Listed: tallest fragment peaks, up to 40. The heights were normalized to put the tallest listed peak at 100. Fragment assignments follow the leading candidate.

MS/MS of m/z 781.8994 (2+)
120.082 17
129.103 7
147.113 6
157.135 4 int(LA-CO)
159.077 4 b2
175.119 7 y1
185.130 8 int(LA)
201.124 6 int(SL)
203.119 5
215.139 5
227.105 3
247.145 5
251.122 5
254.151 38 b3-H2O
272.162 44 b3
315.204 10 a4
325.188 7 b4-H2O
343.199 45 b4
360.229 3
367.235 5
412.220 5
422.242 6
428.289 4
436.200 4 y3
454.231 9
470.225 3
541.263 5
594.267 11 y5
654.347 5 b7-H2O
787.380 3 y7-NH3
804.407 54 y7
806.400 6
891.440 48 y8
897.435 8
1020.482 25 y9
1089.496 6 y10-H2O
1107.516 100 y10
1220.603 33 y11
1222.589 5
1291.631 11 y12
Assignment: ASLAISESPLGTC(cam)TR, high
Calculated mass: 1561.7770 Da
Mass error: +4.6 ppm
Intensity explained: 81%
Bond coverage: 10 of 14
Stretches of unproven order: A1-S2, P9-L10, G11-T12, C13-T14

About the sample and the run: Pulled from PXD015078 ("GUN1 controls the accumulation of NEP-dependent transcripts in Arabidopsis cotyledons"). The analysed material came from Arabidopsis thaliana. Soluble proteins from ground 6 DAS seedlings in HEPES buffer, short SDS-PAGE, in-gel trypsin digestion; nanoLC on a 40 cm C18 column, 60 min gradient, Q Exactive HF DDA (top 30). Sample details: strain: Col-0; genotype: wild type; material: seedlings (cotyledons); treatment: none (no lincomycin); time: 6 days after sowing; extract: soluble protein fraction. The proteins had been digested by trypsin.